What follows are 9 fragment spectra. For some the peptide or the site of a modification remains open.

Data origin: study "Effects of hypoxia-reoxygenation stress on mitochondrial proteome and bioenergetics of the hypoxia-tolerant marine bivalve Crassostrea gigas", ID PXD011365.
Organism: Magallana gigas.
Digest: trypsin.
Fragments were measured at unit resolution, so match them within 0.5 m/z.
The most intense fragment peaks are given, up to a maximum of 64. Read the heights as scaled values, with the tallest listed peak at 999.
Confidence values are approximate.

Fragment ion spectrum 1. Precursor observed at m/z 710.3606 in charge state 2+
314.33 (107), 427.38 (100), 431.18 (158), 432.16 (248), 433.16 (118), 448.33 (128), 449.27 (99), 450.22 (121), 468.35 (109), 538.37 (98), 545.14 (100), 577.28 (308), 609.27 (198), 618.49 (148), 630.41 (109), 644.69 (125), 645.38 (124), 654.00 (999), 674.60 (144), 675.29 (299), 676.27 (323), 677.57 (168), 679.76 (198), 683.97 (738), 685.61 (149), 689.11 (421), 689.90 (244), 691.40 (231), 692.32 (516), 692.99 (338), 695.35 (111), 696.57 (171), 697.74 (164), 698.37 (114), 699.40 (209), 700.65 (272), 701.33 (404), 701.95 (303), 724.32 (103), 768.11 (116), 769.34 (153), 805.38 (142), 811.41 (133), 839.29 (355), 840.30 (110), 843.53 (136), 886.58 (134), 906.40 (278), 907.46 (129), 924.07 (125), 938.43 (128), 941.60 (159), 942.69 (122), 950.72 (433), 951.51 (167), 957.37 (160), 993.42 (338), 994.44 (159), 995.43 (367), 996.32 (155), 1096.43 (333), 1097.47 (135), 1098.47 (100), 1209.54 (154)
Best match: LAELSTEVEC[Carbamidomethyl]LR, 99%
Modifications: carbamidomethylation on C10 | Calculated monoisotopic mass: 1418.7075 Da | Matched intensity: 28%
Peak annotations:
- b3+, 314.33
- b4+, 427.38
- y3-NH3+, 431.18
- y3+, 448.33
- y4+, 577.28
- y10++, 618.49
- y11++, 654.00
- y5+, 676.27
- parent-H2O++, 701.33
- y6+, 805.38
- b8+, 843.53
- y7+, 906.40
- y7+ isotope, 907.46
- y8+, 993.42
- y8+ isotope, 994.44

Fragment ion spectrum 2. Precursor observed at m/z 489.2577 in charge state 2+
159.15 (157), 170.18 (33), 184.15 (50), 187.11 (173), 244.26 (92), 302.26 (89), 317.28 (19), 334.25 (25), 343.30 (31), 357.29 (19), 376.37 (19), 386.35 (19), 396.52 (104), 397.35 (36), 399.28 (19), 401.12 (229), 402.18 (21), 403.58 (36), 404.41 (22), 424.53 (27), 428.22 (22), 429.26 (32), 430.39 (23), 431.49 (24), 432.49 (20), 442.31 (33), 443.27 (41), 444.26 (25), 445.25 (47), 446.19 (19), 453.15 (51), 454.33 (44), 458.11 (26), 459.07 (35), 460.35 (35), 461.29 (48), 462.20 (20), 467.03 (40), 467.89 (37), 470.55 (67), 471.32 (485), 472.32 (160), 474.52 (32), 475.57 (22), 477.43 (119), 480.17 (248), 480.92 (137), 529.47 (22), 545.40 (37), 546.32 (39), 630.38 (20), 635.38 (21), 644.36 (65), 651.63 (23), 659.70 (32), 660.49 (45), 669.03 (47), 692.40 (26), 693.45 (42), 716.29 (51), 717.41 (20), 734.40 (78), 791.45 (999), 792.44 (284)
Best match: SVFDWVPK, 99%
Modifications: none | Calculated monoisotopic mass: 976.5018 Da | Matched intensity: 44%
Peak annotations:
- b2+, 187.11
- y2+, 244.26
- b3+, 334.25
- y3+, 343.30
- y6++, 396.52
- parent-H2O++, 480.17
- b5+, 635.38
- y5+, 644.36
- b6-H2O+, 716.29
- b6-H2O+ isotope, 717.41
- b6+, 734.40
- y6+, 791.45
- y6+ isotope, 792.44

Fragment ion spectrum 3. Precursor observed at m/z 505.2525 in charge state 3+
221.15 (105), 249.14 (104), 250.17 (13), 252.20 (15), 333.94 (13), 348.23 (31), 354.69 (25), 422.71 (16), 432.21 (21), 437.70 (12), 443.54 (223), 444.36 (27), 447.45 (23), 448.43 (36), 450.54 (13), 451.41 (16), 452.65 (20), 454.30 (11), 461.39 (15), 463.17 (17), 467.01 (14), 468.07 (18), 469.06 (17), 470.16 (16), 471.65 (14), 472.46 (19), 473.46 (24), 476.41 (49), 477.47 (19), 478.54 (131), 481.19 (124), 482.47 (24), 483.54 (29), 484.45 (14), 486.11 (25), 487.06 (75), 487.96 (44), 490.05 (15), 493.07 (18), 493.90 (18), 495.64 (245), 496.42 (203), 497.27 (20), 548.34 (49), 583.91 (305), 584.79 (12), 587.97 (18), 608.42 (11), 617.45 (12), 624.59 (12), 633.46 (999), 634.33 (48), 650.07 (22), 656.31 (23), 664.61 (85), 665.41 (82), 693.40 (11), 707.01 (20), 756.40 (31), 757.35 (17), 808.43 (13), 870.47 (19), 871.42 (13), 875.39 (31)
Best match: TFVAENADEKPHR, 70%
Peak annotations:
- a2+, 221.15
- b2+, 249.14
- b3+, 348.23
- y10++, 583.91
- y11++, 633.46
- y12++, 707.01

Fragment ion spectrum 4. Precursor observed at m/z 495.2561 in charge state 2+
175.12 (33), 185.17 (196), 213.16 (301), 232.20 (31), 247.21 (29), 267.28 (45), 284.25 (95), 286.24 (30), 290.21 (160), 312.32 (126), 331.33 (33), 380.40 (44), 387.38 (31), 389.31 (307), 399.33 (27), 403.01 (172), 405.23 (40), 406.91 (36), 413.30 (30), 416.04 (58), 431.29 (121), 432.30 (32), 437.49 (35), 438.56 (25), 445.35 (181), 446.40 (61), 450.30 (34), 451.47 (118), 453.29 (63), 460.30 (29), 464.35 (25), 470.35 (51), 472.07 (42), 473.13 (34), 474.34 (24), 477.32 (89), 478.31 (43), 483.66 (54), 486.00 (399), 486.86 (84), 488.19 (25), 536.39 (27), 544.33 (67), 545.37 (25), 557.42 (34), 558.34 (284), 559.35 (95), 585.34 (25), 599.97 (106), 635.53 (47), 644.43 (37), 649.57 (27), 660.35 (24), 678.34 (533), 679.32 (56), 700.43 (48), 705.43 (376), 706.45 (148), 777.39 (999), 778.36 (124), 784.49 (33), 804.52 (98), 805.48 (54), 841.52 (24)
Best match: LVVWSDDR, 99%
Modifications: none | Calculated monoisotopic mass: 988.4978 Da | Matched intensity: 53%
Peak annotations:
- y1+, 175.12
- a2+, 185.17
- b2+, 213.16
- a3+, 284.25
- y2+, 290.21
- b3+, 312.32
- y6++, 389.31
- y3+, 405.23
- a4+, 470.35
- parent-H2O++, 486.00
- a5+, 557.42
- b5+, 585.34
- y5-H2O+, 660.35
- y5+, 678.34
- y5+ isotope, 679.32
- b6+, 700.43
- y6+, 777.39
- y6+ isotope, 778.36

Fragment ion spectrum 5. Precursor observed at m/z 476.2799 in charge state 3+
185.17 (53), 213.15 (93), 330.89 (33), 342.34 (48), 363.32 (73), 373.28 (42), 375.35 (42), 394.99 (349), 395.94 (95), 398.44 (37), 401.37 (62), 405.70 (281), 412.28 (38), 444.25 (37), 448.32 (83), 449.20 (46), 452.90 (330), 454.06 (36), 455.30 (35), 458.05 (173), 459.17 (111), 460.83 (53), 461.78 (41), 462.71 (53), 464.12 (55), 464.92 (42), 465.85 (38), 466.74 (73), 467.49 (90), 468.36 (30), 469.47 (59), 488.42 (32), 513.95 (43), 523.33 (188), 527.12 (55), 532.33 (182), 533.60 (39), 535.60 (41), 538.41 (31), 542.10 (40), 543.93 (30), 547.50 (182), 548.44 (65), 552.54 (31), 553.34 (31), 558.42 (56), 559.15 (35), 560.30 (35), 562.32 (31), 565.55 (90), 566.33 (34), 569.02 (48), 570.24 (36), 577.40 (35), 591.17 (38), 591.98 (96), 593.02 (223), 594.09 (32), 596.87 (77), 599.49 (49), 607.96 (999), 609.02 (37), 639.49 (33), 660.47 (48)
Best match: LVPNVPFQMLLR, 99%
Modifications: none | Calculated monoisotopic mass: 1425.8166 Da | Matched intensity: 35% | From protein: pyruvate carboxylase (CGI_10017251, K1QHI5) | Species: Magallana gigas
Peak annotations:
- b2+, 213.15
- y3+, 401.37
- b8++, 448.32
- y7++, 452.90
- b5+, 523.33
- y4+, 532.33
- y10++, 607.96
- y5+, 660.47

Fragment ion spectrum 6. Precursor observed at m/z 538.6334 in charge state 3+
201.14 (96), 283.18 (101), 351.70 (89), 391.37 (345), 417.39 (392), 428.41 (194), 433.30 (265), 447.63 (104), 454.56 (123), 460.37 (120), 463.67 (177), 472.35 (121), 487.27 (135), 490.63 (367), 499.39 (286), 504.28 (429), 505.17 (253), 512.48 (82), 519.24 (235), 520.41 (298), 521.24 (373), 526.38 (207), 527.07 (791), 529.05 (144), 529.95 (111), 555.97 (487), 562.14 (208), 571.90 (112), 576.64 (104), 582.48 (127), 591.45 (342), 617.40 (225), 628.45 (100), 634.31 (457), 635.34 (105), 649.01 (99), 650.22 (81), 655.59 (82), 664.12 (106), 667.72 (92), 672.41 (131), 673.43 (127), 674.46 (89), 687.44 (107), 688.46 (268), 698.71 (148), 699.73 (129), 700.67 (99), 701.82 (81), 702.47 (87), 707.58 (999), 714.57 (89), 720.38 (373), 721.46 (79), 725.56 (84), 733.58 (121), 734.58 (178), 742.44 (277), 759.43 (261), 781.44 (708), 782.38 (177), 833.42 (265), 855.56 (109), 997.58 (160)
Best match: SLSALGNVIAALADGNK, 99%
Modifications: none | Calculated monoisotopic mass: 1612.8784 Da | Matched intensity: 37%
Peak annotations:
- b2+, 201.14
- y4+, 433.30
- b5+, 472.35
- y5-NH3+, 487.27
- b11++, 499.39
- y5+, 504.28
- b12++, 555.97
- y12++, 571.90
- b13++, 591.45
- y6+, 617.40
- y13++, 628.45
- b14++, 649.01
- y14++, 664.12
- y7+, 688.46
- y15++, 707.58
- b16++, 734.58
- b8+, 742.44
- y8+, 759.43
- b9+, 855.56
- b11+, 997.58

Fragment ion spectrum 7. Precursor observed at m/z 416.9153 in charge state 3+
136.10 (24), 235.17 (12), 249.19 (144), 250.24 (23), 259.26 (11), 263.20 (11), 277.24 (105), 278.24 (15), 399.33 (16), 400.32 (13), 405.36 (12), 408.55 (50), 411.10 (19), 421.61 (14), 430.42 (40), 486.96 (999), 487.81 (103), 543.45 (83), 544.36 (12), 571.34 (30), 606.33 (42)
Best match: YLLQVDLTKR, 90%
Modifications: none | Calculated monoisotopic mass: 1247.7238 Da | Matched intensity: 77%
Peak annotations:
- a2+, 249.19
- b2+, 277.24
- y7++, 430.42
- y8++, 486.96
- y9++, 543.45

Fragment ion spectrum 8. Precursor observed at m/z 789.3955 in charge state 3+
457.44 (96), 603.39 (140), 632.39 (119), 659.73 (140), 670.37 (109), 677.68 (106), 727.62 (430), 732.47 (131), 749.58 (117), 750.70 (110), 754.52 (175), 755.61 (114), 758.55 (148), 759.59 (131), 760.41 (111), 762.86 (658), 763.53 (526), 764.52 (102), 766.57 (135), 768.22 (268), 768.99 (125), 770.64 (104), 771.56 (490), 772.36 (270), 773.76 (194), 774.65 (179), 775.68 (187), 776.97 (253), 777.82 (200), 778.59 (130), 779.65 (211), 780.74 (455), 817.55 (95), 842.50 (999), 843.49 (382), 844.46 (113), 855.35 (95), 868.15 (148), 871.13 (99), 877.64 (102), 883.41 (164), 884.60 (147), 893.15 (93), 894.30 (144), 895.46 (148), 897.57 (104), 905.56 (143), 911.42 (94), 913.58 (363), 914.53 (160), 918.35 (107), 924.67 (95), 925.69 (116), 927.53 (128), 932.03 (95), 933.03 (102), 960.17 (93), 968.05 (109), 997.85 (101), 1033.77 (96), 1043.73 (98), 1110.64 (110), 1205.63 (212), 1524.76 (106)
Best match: LIATDGVFSMDGFVAPLPDIC[Carbamidomethyl]K, 60%
Peak annotations:
- y8++, 457.44
- y5+, 632.39
- b7+, 670.37
- b13++, 677.68
- b14++, 727.62
- b15++, 762.86
- y14++, 775.68
- b8+, 817.55
- y7+, 842.50
- y7+ isotope, 843.49
- b17++, 868.15
- y8-H2O+, 895.46
- y8+, 913.58
- y8+ isotope, 914.53
- b21++, 1110.64
- b15+, 1524.76

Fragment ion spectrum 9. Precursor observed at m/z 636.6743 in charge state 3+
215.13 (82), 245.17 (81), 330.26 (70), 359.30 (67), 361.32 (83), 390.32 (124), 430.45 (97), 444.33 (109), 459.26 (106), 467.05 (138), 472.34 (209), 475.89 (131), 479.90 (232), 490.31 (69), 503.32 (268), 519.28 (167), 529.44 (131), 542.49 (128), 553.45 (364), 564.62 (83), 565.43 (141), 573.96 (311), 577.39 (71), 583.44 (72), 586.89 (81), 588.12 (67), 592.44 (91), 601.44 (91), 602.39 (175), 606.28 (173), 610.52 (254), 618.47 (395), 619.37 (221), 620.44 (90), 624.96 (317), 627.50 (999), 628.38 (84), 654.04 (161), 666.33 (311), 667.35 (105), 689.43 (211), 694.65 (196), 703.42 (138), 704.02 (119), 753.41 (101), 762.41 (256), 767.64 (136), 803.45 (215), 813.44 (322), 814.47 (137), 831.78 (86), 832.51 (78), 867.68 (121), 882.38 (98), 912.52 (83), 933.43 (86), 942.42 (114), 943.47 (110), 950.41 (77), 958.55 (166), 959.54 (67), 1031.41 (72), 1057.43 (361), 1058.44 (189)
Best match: GGQVHLGLPVFNSVQEAR, 99%
Modifications: none | Calculated monoisotopic mass: 1907.0013 Da | Matched intensity: 35%
Peak annotations:
- a3+, 215.13
- b9++, 430.45
- y8++, 475.89
- b10++, 479.90
- y4+, 503.32
- b11++, 553.45
- y10++, 573.96
- b6+, 592.44
- b12-H2O++, 601.44
- y5+, 602.39
- b12++, 610.52
- b13++, 654.04
- y6+, 689.43
- b14++, 703.42
- b8+, 762.41
- b15++, 767.64
- y7+, 803.45
- b17++, 867.68
- y8+, 950.41
- b10+, 958.55
- b10+ isotope, 959.54